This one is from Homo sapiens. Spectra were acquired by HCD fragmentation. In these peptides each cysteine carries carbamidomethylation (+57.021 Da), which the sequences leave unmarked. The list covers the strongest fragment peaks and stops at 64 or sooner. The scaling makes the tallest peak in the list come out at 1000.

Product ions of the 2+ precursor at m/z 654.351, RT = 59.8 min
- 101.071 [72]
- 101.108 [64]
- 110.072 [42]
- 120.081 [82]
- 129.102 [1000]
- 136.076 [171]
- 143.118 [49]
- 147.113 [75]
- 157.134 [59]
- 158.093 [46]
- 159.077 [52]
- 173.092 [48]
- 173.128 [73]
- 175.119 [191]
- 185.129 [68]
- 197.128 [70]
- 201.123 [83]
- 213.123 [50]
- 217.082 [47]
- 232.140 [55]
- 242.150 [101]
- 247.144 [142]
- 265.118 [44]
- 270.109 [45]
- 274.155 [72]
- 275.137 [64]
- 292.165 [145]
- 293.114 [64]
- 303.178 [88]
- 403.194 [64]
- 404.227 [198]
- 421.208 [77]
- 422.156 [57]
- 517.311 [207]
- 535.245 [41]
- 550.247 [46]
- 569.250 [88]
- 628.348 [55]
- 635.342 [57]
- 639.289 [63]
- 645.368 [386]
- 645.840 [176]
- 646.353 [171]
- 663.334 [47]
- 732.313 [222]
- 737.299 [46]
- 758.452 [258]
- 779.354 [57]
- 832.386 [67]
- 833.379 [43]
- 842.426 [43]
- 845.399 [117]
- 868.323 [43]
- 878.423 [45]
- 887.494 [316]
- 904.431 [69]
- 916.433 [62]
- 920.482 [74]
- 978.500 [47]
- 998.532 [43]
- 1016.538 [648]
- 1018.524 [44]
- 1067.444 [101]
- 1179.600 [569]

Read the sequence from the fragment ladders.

Converting the precursor at m/z 654.351 (2+) to neutral mass gives 1306.687 Da.

y-ion ladder, read starting at the C-terminus, from H2O plus a proton (19.018):
y1 175.119: +156.101 = R
y2 232.140: +57.021 = G
y3 303.178: +71.038 = A
y4 404.227: +101.049 = T
y5 517.311: +113.084 = L/I
y6 645.368: +128.057 = Q
y7 758.452: +113.084 = L/I
y8 887.494: +129.042 = E
y9 1016.538: +129.044 = maybe E
y10 1179.600: +163.062 = Y
Mass difference, last y ion to MH+: 128.09 = K

The b ions, taken from the N-terminus, build up from a proton (1.007):
b2 292.165: +291.158 = a gap, perhaps K + Y
b3 421.208: +129.043 = maybe E
b4 550.247: +129.039 = E
b5 663.334: +113.087 = L/I

These singly charged ions give only part of the sequence: KY[gap 129.043]ELQLTAGR. Any L could be I.

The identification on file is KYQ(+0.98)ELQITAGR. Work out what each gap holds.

129.043 = Q(+0.98) (calculated 129.043)
The whole peptide comes to 1306.688 Da, against 1306.687 measured.

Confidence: confident
Labelled peaks:
mz,ion
175.119,y1 +R
232.140,y2 +G
303.178,y3 +A
404.227,y4 +T
517.311,y5 +I
645.368,y6 +Q
758.452,y7 +L
887.494,y8 +E
1016.538,y9 +Q(+0.98)
1179.600,y10 +Y
292.165,b2 +KY
421.208,b3 +Q(+0.98)
550.247,b4 +E
663.334,b5 +L
158.093,y1-NH3
998.532,y9-H2O
274.155,b2-H2O
275.137,b2-NH3
403.194,b3-H2O
101.108,a1
635.342,a5
645.840,precursor-NH3++
173.092,internal TA
242.150,internal LQ
265.118,internal YQ(+0.98)-CO
293.114,internal YQ(+0.98)
422.156,internal YQ(+0.98)E
101.071,imm(Q)
136.076,imm(Y)